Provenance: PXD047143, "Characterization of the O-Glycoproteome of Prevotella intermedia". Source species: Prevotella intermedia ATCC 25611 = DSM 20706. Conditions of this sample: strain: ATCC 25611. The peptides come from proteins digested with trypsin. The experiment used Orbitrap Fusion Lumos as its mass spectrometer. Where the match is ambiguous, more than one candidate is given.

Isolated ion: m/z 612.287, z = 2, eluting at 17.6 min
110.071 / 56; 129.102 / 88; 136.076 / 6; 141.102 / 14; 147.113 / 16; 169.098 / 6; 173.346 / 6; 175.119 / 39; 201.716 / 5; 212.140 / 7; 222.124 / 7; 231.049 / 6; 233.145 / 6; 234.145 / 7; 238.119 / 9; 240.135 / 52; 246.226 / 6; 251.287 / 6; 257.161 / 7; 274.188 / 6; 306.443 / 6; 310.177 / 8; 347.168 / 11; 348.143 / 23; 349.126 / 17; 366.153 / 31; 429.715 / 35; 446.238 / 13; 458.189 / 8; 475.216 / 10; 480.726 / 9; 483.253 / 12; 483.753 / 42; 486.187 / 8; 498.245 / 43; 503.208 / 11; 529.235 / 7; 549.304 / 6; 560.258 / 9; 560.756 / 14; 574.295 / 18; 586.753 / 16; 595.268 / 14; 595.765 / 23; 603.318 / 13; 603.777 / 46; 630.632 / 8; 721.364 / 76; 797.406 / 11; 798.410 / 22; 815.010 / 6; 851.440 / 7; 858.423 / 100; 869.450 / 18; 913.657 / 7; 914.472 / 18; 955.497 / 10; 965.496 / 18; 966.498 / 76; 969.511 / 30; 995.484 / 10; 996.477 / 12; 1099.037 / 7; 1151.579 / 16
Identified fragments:
175.12	y1
347.17	y3
446.24	y4
574.30	y5
721.36	y6
858.42	y7
429.72	y7++
995.48	y8
498.25	y8++
366.15	b3
503.21	b4
348.14	b3-H2O
349.13	b3-NH3
486.19	b4-NH3
475.22	a4
603.78	parent-NH3++
110.07	H immonium
Call: NNHHFQVGDR
Confidence in the match: confident, 99%
Competing matches: nothing close
Molecular formula: C51H74N20O16 | Calculated mass: 1222.5592 Da | Explained intensity: 43% | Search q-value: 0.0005 | Neutral mass: 1222.559 Da | Cleavage: one end was not made by the enzyme | Order not fixed by the main ion series: G8-D9